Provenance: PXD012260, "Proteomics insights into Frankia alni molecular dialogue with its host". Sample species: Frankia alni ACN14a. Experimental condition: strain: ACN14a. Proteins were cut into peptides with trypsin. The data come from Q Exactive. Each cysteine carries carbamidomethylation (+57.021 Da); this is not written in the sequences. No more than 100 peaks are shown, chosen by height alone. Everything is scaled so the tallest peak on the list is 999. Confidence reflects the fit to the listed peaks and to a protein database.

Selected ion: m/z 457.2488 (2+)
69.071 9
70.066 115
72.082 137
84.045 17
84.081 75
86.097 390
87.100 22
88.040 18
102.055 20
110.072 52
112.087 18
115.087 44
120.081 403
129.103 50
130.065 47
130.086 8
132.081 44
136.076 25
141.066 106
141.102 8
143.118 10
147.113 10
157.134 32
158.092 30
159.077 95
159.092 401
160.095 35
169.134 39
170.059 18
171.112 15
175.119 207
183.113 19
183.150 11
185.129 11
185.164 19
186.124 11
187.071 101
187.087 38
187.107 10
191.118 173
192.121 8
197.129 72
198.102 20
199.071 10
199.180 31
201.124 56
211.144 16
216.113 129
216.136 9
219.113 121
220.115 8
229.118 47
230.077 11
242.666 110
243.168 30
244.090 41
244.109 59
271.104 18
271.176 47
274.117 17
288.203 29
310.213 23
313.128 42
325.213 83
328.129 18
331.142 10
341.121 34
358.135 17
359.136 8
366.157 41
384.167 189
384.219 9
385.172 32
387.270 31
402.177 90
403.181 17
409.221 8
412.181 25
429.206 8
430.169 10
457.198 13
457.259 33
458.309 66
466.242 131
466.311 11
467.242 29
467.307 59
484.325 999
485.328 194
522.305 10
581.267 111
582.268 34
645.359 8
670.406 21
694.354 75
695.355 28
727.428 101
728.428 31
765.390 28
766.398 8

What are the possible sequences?
ADGWPVLR [very high, 99%]

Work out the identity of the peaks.
175.119 = y1 | 288.203 = y2 | 387.270 = y3 | 484.325 = y4 | 242.666 = y4²⁺ | 670.406 = y5 | 727.428 = y6 | 187.071 = b2 | 244.090 = b3 | 430.169 = b4 | 158.092 = y1-NH3 | 271.176 = y2-NH3 | 466.311 = y4-H2O | 159.077 = a2 | 402.177 = a4 | 169.134 = PV-CO internal | 197.129 = PV internal | 216.113 = GW-CO internal | 244.109 = GW internal | 310.213 = PVL internal | 359.136 = DGW internal | 70.066 = P immonium | 72.082 = V immonium | 86.097 = L/I immonium | 88.040 = D immonium | 112.087 = R-NH3 immonium | 159.092 = W immonium | 87.100 = L/I immonium iso1 | 160.095 = W immonium iso1 | 243.168 = y4²⁺ iso1 | 403.181 = a4 iso1 | 485.328 = y4 iso1 | 728.428 = y6 iso1
Further peaks fit a co-eluting peptide: FAIDGFSR (2+, m/z 456.73): 219.113 = b2 | 409.221 = y3 | 466.242 = y4 | 581.267 = y5 | 694.354 = y6 | 765.390 = y7